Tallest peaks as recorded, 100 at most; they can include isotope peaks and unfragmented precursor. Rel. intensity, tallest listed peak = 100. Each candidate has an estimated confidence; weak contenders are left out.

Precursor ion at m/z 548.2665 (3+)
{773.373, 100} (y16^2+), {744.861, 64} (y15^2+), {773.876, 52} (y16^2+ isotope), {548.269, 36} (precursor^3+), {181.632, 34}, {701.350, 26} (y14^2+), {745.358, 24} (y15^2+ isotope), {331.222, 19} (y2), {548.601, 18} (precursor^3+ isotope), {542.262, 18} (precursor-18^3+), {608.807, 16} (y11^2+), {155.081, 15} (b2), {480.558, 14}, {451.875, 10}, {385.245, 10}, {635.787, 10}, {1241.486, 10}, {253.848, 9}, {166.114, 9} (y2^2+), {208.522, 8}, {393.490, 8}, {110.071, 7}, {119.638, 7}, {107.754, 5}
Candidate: PGSGGAASGQNEAIDRR
Confidence in the match: 90%
Could also be: none in contention
Molecular formula: C64H107N25O26
Calculated mass: 1641.7819 Da
Precursor error: -2.6 ppm
Backbone bonds with an ion: 5 of 16
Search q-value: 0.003
Residues whose order the peaks leave open: G4-A6, A7-D15

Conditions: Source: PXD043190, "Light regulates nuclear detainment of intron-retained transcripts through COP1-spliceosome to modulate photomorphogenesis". Biological source: Arabidopsis thaliana. Recorded for this sample: genotype: DCS3 overexpression (HA tag); treatment: immunoprecipitation bait DCS3 (HA tag). Peptides were produced with trypsin as the protease. The instrument was Orbitrap Fusion, and the fragmentation method was HCD.